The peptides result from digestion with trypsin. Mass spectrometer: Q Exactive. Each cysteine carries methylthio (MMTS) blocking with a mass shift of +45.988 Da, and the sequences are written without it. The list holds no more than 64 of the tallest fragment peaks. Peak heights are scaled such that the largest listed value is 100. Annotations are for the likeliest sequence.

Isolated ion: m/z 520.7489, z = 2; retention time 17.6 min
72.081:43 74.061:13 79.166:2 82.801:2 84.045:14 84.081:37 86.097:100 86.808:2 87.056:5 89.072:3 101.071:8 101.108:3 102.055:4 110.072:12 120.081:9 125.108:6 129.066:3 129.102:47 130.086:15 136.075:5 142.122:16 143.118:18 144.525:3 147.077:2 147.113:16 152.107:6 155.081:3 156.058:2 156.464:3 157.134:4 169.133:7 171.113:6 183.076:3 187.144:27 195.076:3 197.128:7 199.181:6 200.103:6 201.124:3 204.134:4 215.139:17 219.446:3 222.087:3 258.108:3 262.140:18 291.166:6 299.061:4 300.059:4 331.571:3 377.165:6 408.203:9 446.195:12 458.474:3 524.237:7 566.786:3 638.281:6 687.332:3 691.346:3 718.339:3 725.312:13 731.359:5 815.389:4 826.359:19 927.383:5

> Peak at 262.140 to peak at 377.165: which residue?
The difference is 115.025, which corresponds to aspartate (D), residue mass 115.027.

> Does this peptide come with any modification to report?
None.

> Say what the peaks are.
y1 147.11; y2 262.14; y3 377.17; y4 524.24; y5 638.28; y6 725.31; y7 826.36; b2 215.14; y1-18 129.10; y1-17 130.09; b2-18 197.13; a2 187.14; Imm-T 74.06; Imm-K-17 84.08; Imm-L/I 86.10; Imm-N 87.06; Imm-K 101.11; Imm-F 120.08

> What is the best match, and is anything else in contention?
LTTSNFDDK (high, 99%)

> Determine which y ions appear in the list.
y1, y2, y3, y4, y5, y6 and y7.